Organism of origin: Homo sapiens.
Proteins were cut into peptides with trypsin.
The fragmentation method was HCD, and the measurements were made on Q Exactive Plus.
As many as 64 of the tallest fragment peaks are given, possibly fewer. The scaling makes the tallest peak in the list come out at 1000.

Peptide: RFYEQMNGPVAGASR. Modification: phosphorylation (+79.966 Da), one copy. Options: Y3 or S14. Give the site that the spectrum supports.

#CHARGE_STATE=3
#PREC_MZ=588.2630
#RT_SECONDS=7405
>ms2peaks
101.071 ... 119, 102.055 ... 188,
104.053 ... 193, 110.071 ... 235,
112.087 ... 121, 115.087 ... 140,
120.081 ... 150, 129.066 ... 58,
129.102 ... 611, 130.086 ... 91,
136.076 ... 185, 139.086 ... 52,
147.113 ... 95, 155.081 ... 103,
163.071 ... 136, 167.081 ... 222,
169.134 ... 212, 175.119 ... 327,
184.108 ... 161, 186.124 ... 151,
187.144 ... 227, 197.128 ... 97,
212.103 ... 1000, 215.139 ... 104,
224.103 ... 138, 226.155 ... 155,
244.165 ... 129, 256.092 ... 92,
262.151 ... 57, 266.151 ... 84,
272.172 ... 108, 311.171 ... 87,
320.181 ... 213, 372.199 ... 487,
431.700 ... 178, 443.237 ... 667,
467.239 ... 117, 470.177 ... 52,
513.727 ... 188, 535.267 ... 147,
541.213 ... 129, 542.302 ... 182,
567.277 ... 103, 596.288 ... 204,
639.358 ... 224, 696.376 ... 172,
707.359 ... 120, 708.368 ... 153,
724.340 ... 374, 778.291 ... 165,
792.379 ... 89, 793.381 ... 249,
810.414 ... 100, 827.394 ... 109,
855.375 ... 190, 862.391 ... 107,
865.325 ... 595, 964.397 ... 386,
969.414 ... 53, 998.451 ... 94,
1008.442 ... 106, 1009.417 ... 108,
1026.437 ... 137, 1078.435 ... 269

Supporting ion data: b4 at 596.288, b5 at 724.340 and b6 at 855.375. Fit: S14, not Y3. site: S14 | peptide: RFYEQMNGPVAGAS[+79.9663]R.

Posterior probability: 0.99
What each peak is:
m/z 101.071: immonium Q
m/z 102.055: immonium E
m/z 104.053: immonium M
m/z 112.087: immonium R-NH3
m/z 120.081: immonium F
m/z 136.076: immonium Y
m/z 175.119: y1
m/z 320.181: y7-H3PO4^2
m/z 372.199: y4-H3PO4
m/z 443.237: y5-H3PO4
m/z 467.239: b3
m/z 470.177: y4
m/z 513.727: b8^2
m/z 535.267: y11-H3PO4^2
m/z 541.213: y5
m/z 542.302: y6-H3PO4
m/z 596.288: b4
m/z 639.358: y7-H3PO4
m/z 696.376: y8-H3PO4
m/z 724.340: b5
m/z 810.414: y9-H3PO4
m/z 855.375: b6
m/z 969.414: b7
m/z 998.451: a8
m/z 1008.442: b8-H2O
m/z 1009.417: b8-NH3
m/z 1026.437: b8